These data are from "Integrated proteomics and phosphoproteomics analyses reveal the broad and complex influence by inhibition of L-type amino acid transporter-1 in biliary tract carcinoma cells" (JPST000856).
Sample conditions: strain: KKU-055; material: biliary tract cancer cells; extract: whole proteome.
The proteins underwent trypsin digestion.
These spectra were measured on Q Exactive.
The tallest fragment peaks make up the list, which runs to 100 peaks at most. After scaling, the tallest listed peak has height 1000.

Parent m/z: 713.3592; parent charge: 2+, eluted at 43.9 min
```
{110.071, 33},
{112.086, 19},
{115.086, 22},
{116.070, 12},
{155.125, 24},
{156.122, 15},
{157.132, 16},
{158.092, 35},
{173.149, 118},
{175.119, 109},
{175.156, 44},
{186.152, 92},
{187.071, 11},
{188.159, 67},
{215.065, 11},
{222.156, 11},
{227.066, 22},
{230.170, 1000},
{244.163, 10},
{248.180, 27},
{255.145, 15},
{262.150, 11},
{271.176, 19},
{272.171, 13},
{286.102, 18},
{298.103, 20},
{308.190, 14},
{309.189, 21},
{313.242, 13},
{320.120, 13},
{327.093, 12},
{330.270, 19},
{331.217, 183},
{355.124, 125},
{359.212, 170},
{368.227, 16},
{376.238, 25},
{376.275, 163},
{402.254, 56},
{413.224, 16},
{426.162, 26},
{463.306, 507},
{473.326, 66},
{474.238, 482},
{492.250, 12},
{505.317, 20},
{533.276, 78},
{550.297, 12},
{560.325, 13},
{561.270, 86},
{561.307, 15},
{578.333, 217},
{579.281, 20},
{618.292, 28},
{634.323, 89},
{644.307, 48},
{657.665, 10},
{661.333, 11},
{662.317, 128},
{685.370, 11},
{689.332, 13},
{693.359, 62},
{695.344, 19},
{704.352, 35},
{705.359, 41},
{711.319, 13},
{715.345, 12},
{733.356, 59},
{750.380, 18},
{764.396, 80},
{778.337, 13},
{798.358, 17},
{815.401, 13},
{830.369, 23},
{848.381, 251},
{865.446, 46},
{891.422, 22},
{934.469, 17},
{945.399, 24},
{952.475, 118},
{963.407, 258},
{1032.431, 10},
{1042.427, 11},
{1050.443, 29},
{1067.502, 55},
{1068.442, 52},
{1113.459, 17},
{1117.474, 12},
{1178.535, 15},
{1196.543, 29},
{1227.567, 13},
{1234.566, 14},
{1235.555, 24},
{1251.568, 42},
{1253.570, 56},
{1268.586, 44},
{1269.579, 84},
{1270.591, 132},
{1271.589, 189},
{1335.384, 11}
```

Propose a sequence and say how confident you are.
[TMT6plex]-EDSTADDSK[TMT6plex], 99%

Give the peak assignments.
intact tag (230.170); y2 (463.306); b2 (474.238); b7 (963.407); b6 (848.381); y3 (578.333); a1 (331.217); b1 (359.212); y1 (376.275); b4 (662.317); y7 (952.475); a4 (634.323); b3 (561.270); y5 (764.396); a3 (533.276); y4 (693.359); b5 (733.356); y8 (1067.502); b4-H2O (644.307); y6 (865.446); a5 (705.359); parent-H2O++ (704.352); b8 (1050.443); b7-H2O (945.399); b6-H2O (830.369); y7-H2O (934.469); y3-NH3 (561.307); y3-H2O (560.325); b5-H2O (715.345); AD internal (187.071); b8-H2O (1032.431)